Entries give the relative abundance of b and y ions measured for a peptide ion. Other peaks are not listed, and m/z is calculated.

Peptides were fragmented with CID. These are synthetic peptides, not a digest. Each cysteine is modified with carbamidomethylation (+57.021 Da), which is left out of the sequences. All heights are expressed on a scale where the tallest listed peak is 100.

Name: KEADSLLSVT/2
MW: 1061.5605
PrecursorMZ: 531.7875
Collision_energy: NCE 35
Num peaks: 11
219.1339 16 y2
306.1660 21 y3
379.2082 5 b7²⁺
419.2500 16 y4
422.7242 16 b8²⁺
444.2089 11 b4
472.2584 100 b9²⁺
644.3250 26 b6
757.4091 95 b7
844.4411 58 b8
943.5095 100 b9

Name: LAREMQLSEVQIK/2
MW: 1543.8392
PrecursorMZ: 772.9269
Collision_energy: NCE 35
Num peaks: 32
260.1969 16 y2
341.2296 14 b3
365.1892 4 b6²⁺
388.2554 9 y3
408.7449 4 y7²⁺
421.7313 14 b7²⁺
465.2473 5 b8²⁺
470.2722 14 b4
472.7742 2 y8²⁺
487.3239 42 y4
529.7686 23 b9²⁺
538.2944 7 y9²⁺
579.3028 18 b10²⁺
601.3126 14 b5
602.8157 5 y10²⁺
616.3665 32 y5
643.3321 23 b11²⁺
680.8663 26 y11²⁺
699.8741 25 b12²⁺
703.3985 25 y6
716.3848 23 y12²⁺
729.3712 100 b6
816.4825 14 y7
842.4553 44 b7
929.4873 21 b8
944.5411 4 y8
1058.5299 86 b9
1075.5817 7 y9
1157.5983 56 b10
1204.6241 7 y10
1285.6569 74 b11
1398.7410 39 b12

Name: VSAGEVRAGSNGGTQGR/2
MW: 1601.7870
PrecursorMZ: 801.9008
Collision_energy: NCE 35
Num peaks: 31
258.1448 2 b3
360.1990 3 y3
444.2089 4 b5
461.2467 3 y4
518.2681 5 y5
530.7657 3 y11²⁺
543.2773 3 b6
571.7811 10 b13²⁺
575.2896 9 y6
580.3000 100 y12²⁺
622.3049 4 b14²⁺
644.8213 2 y13²⁺
673.3320 8 y14²⁺
686.3342 2 b15²⁺
689.3325 6 y7
699.3784 19 b7
708.8505 21 y15²⁺
714.8449 3 b16²⁺
752.3666 8 y16²⁺
770.4155 17 b8
776.3646 9 y8
827.4370 4 b9
833.3860 24 y9
904.4232 38 y10
914.4690 4 b10
1028.5120 8 b11
1085.5334 4 b12
1142.5549 13 b13
1243.6025 5 b14
1371.6611 3 b15
1428.6826 10 b16

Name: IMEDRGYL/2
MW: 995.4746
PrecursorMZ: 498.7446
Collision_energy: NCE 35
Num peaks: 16
245.1318 22 b2
254.6475 1 y4²⁺
295.1652 1 y2
352.1867 1 y3
374.1744 4 b3
376.6823 2 y6²⁺
433.1973 14 b7²⁺
442.2025 6 y7²⁺
489.2014 19 b4
508.2878 2 y4
623.3148 10 y5
645.3025 3 b5
702.3239 3 b6
752.3574 100 y6
865.3873 21 b7
883.3978 13 y7

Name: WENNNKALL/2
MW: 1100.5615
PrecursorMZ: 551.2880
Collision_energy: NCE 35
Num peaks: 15
245.1860 12 y2
316.2231 19 y3
393.7271 2 y7²⁺
429.1987 21 b7²⁺
430.1721 4 b3
444.3181 3 y4
485.7407 100 b8²⁺
544.2150 3 b4
558.3610 2 y5
658.2579 6 b5
672.4039 7 y6
786.4468 46 y7
857.3900 36 b7
915.4894 4 y8
970.4741 21 b8

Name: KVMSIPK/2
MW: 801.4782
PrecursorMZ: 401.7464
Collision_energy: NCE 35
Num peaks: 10
147.1128 6 y1
228.1707 4 b2
244.1656 50 y2
357.2496 2 y3
359.2112 2 b3
444.2816 10 y4
559.3272 37 b5
575.3221 85 y5
656.3800 7 b6
674.3906 100 y6

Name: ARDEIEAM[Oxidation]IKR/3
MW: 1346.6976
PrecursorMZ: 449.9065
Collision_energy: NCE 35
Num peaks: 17
175.1190 14 y1
282.1703 10 y4²⁺
303.2139 14 y2
317.6889 100 y5²⁺
343.1725 14 b3
357.6745 5 b6²⁺
382.2102 10 y6²⁺
393.1931 5 b7²⁺
416.2980 33 y3
438.7522 19 y7²⁺
472.2150 29 b4
560.7870 10 y9²⁺
563.3334 14 y4
585.2991 29 b5
634.3705 19 y5
714.3417 62 b6
785.3788 10 b7

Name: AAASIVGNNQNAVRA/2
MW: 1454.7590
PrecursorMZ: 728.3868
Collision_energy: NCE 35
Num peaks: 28
246.1561 24 y2
301.1506 2 b4
345.2245 12 y3
386.7067 5 y7²⁺
414.2347 10 b5
416.2616 11 y4
443.7281 2 y8²⁺
472.2389 1 y9²⁺
513.3031 19 b6
521.7731 6 y10²⁺
530.3045 18 y5
570.3246 5 b7
578.3151 7 y11²⁺
621.8311 19 y12²⁺
657.3497 14 y13²⁺
658.3631 11 y6
684.3675 83 b8
772.4060 12 y7
798.4105 5 b9
886.4490 17 y8
926.4690 18 b10
943.4704 100 y9
1040.5120 9 b11
1042.5388 60 y10
1111.5491 9 b12
1155.6229 6 y11
1210.6174 35 b13
1242.6549 2 y12

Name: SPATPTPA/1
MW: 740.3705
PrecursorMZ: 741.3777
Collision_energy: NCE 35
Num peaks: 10
256.1292 2 b3
288.1554 3 y3
357.1768 28 b4
385.2082 75 y4
454.2296 1 b5
486.2558 20 y5
555.2773 100 b6
557.2930 8 y6
652.3301 16 b7
654.3457 4 y7

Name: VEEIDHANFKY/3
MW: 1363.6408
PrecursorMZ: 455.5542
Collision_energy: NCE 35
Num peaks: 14
182.0812 6 y1
229.1183 24 b2
310.1761 1 y2
358.1609 3 b3
362.1690 2 b6²⁺
390.1954 4 y6²⁺
397.6876 1 b7²⁺
447.7089 7 y7²⁺
504.2509 13 y8²⁺
568.7722 100 y9²⁺
571.2875 2 y4
592.2908 3 b10²⁺
633.2935 32 y10²⁺
642.3246 2 y5